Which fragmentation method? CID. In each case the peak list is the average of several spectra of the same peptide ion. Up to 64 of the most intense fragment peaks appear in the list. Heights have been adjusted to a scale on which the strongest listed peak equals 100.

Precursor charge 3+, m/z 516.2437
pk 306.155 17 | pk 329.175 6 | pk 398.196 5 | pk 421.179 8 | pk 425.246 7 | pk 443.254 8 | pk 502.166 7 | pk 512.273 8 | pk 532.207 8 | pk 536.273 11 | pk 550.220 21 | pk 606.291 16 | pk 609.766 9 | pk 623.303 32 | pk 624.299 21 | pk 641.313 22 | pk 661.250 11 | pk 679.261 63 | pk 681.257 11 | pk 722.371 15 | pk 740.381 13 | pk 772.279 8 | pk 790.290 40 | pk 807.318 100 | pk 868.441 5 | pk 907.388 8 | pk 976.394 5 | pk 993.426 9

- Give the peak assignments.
  y2 306.155
y3 421.179
y4 550.220
y5 679.261
y6 807.318
y8 993.426
y10++ 609.766
b3 329.175
b6 641.313
b7 740.381
b8 868.441
y4-H2O 532.207
y5-H2O 661.250
y6-NH3 790.290
y8-NH3 976.394
b5-H2O 536.273
b6-H2O 623.303
b7-H2O 722.371
internal KAPQ 425.246
internal QEED 502.166
b6-H2O isotope 624.299

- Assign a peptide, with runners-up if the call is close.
  EKAPQSVQEEDMR
Confidence: 99%

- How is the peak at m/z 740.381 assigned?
  The peak at m/z 740.381 comes from b7, that is, the first 7 residues (EKAPQSV), charge 1+.

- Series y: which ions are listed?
  y2, y3, y4, y5, y6, y8 and y10.